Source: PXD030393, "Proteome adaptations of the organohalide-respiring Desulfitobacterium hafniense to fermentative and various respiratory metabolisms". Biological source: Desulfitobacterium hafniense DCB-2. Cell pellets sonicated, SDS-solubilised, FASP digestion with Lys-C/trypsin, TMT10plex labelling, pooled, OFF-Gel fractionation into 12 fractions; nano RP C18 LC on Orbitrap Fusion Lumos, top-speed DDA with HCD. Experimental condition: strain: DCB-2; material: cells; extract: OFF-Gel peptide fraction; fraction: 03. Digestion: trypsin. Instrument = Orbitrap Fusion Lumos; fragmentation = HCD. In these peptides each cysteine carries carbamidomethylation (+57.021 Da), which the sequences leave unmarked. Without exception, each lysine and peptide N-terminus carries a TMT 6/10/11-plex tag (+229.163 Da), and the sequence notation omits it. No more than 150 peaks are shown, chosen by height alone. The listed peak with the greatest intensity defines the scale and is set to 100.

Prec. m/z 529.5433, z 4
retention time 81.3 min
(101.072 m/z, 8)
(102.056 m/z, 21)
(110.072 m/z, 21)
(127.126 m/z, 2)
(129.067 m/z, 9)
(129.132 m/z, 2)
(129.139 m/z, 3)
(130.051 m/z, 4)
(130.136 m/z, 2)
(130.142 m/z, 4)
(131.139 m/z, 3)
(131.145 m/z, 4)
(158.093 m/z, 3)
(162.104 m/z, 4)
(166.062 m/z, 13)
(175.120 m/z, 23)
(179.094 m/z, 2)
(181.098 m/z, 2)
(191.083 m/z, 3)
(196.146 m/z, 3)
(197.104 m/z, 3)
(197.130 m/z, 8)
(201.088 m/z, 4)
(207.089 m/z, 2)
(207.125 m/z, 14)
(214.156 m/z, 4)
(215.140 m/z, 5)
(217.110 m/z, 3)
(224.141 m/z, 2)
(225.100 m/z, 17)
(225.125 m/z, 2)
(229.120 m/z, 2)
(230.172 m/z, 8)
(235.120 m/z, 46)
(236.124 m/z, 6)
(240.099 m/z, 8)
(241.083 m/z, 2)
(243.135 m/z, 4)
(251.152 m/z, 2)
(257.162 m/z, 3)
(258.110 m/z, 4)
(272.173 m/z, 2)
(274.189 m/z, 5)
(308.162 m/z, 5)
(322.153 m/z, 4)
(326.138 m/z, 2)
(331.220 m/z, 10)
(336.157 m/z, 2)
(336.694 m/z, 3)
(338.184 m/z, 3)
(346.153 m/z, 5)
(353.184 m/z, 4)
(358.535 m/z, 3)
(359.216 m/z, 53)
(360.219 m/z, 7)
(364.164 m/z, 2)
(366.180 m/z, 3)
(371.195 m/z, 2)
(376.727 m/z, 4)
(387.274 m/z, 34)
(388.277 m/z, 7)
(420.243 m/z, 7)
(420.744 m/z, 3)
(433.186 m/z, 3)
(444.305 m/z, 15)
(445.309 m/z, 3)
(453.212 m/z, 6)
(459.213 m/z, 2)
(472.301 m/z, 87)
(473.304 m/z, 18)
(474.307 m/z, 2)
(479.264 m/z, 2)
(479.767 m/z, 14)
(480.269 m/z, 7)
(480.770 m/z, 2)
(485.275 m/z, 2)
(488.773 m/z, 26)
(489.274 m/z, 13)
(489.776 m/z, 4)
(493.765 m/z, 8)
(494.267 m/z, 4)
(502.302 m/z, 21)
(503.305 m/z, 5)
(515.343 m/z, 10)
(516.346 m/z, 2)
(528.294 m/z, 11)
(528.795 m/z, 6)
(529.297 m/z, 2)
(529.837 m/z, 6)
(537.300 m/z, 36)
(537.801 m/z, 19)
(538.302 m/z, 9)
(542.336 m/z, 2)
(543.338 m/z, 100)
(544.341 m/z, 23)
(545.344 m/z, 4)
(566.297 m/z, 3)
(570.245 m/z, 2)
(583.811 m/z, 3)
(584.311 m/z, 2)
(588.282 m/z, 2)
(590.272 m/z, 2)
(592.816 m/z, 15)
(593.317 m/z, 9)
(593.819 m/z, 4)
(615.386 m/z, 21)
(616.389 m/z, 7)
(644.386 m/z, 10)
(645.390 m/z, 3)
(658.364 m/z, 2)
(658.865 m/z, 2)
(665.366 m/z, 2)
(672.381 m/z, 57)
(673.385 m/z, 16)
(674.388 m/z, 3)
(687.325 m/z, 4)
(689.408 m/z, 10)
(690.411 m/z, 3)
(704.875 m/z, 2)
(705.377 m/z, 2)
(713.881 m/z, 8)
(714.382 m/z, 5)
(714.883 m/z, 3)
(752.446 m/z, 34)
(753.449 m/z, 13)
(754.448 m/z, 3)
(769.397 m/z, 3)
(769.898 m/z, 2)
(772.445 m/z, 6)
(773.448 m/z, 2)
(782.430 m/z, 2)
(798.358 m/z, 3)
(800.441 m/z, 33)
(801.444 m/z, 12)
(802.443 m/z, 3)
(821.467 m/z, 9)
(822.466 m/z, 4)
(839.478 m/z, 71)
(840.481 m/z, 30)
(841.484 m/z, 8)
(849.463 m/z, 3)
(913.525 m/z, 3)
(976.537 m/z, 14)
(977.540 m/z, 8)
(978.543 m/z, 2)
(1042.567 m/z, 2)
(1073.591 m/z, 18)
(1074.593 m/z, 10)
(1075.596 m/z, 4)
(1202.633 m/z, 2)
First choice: ELAEQLEPHSHLDLVR (confidence 99%)
Molecular formula: C90[13C]4H152N25[15N]O29
Theoretical neutral mass: 2114.1323 Da
Taxon: Desulfitobacterium hafniense
Precursor neutral mass: 2114.144 Da
Fragment annotation:
mz,ion
101.07,Imm-Q
102.06,Imm-E
110.07,Imm-H
127.13,tag reporter
129.13,tag reporter
129.14,tag reporter
130.14,tag reporter
130.14,tag reporter
131.14,tag reporter
131.15,tag reporter
158.09,y1-NH3
175.12,y1
197.10,internal HS-CO
201.09,internal AE
207.09,internal HS-H2O
207.13,internal PH-CO
215.14,internal LE-CO
225.10,internal HS
225.13,internal LE-H2O
229.12,internal LD
230.17,whole tag
235.12,internal PH
236.12,internal PH 13C
240.10,internal EQ-H2O
243.14,internal LE
251.15,internal HL
257.16,y2-NH3
258.11,internal EQ
274.19,y2
322.15,internal PHS
331.22,a1
338.18,internal SHL
346.15,internal EPH-H2O
353.18,internal EQL-H2O
358.54,y9^3
359.22,b1
360.22,b1 13C
364.16,internal EPH
366.18,internal HLD
371.20,internal EQL
376.73,y6^2
387.27,y3
388.28,y3 13C
420.24,y7^2
420.74,y7^2 13C
444.31,a2
445.31,a2 13C
453.21,internal SHLD
459.21,internal PHSH
472.30,b2
473.30,b2 13C
474.31,b2 13C2
479.26,internal HLDL
479.77,y8-H2O^2
480.27,y8-H2O^2 13C
480.77,y8-H2O^2 13C2
485.28,y4-NH3
488.77,y8^2
489.27,y8^2 13C
489.78,y8^2 13C2
502.30,y4
503.31,y4 13C
515.34,a3
516.35,a3 13C
537.30,y9^2
537.80,y9^2 13C
538.30,y9^2 13C2
543.34,b3
544.34,b3 13C
545.34,b3 13C2
592.82,y10-H2O^2
593.32,y10-H2O^2 13C
593.82,y10-H2O^2 13C2
615.39,y5
616.39,y5 13C
644.39,a4
645.39,a4 13C
658.36,y11^2
658.87,y11^2 13C
672.38,b4
673.39,b4 13C
674.39,b4 13C2
687.33,internal PHSHLD
713.88,y12-NH3^2
714.38,y12-NH3^2 13C
714.88,y12-NH3^2 13C2
752.45,y6
753.45,y6 13C
754.45,y6 13C2
772.45,a5
773.45,a5 13C
782.43,b5-H2O
800.44,b5
801.44,b5 13C
802.44,b5 13C2
821.47,y7-H2O
822.47,y7-H2O 13C
839.48,y7
840.48,y7 13C
841.48,y7 13C2
913.53,b6
976.54,y8
977.54,y8 13C
978.54,y8 13C2
1042.57,b7
1073.59,y9
1074.59,y9 13C
1075.60,y9 13C2
1202.63,y10